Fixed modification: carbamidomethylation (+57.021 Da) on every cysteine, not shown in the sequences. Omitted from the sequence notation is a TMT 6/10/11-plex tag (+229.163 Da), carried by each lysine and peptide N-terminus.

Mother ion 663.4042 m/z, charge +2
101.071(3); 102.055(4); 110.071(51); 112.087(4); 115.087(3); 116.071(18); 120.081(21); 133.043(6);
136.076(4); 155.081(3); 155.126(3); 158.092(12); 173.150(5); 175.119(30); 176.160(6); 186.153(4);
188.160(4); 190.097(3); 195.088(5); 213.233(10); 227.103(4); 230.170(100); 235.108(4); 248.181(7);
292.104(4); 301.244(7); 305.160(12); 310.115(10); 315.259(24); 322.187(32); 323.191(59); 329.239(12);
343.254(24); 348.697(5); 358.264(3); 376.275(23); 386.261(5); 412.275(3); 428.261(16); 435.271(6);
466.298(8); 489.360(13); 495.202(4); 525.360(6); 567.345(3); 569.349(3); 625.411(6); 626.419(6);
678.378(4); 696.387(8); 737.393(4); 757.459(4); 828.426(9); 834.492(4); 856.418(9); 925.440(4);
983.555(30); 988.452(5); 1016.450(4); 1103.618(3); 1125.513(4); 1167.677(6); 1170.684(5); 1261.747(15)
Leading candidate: IPEMHLK
Match probability: 95%
Modifications: only the fixed ones; Precursor error: -0.3 ppm; Intensity explained: 40%; Bonds covered: 5 of 6; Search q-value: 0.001; From protein: Neuroblast differentiation-associated protein AHNAK (AHNAK, Q09666); Taxon: Homo sapiens; Observed mass: 1324.794 Da
Marked peaks: y1+ (376.275); y2+ (489.360); y3+ (626.419); y4+ (757.459); y6+ (983.555); b1+ (343.254); b3+ (569.349); y1-H2O+ (358.264); a1+ (315.259); internal-PEMH (495.202); immonium E (102.055); immonium H (110.071); tag ion (230.170)

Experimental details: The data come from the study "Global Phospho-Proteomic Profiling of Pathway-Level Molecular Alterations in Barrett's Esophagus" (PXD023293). The material is from Homo sapiens. Sample details: material: esophageal biopsy; multiplexed: Barrett's esophagus, paired adjacent normal and non-Barrett's control biopsies. enzyme=trypsin. MS instrument: Q Exactive HF-X. Peaks come from MaxQuant's processed lists, in which most multiply charged fragments are given as 1+.